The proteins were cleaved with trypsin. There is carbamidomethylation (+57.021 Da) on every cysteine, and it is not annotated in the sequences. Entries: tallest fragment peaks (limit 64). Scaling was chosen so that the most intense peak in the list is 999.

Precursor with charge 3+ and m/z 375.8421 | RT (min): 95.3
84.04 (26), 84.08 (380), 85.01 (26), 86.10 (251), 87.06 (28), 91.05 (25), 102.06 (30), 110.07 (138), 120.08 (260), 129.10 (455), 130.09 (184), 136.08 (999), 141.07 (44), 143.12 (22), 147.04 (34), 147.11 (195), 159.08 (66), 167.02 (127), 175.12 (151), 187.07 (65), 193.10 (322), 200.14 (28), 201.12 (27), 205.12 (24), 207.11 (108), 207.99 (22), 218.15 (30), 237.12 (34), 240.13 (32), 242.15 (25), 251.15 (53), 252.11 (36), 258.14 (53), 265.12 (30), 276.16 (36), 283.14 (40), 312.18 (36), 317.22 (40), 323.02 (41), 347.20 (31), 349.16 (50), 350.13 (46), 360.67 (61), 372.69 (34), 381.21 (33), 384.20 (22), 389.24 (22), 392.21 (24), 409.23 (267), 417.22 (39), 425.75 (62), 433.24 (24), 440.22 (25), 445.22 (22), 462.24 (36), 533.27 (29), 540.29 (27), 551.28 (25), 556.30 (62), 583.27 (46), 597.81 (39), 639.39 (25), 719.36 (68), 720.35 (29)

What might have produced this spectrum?
* GYGEYFPHR: 99%

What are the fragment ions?
175.12,y1
312.18,y2
409.23,y3
205.12,y3++
556.30,y4
719.36,y5
392.21,y3-NH3
193.10,a2
159.08,internal GE-CO
187.07,internal GE
350.13,internal YGE
84.04,E-H2O immonium
102.06,E immonium
110.07,H immonium
120.08,F immonium
136.08,Y immonium

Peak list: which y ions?
y1, y2, y3, y4 and y5.

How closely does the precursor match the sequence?
Theory gives m/z 375.8419; the error is then +0.5 ppm.

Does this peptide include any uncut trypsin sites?
None present.